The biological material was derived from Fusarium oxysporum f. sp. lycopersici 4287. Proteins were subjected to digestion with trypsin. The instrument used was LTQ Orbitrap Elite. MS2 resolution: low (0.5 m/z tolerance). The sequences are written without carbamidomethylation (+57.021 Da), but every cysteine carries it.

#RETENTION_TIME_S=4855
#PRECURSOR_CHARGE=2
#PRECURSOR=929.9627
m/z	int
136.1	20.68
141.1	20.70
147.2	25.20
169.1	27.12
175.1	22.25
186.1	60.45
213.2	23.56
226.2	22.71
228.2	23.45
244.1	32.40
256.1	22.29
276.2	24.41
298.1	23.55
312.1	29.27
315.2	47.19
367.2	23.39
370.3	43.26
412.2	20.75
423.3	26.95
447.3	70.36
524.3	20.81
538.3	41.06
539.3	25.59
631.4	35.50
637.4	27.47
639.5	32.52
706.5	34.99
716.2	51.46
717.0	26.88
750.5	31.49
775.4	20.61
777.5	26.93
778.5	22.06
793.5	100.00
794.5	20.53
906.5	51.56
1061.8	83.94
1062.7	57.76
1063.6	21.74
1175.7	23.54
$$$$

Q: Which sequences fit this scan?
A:
#1 ANENPGTNPDVLVDYIK, probability 0.99

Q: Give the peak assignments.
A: y(1)+ 147.2; y(3)+ 423.3; y(4)+ 538.3; y(5)+ 637.4; y(6)+ 750.5; y(9)+ 1061.8; y(10)+ 1175.7; y(13)++ 716.2; b(2)+ 186.1; b(3)+ 315.2; b(2)-NH3+ 169.1; b(3)-NH3+ 298.1; b(4)-NH3+ 412.2; Y immonium 136.1; y(9)+ M+1 1062.7

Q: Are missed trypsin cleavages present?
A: It has none.

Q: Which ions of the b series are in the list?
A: b2 and b3.

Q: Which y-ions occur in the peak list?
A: y1, y3, y4, y5, y6, y9, y10 and y13.

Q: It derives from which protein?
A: Probable glucan endo-1,3-beta-glucosidase eglC (FOXG_06359, A0A0J9WLP2), residues 141 to 157.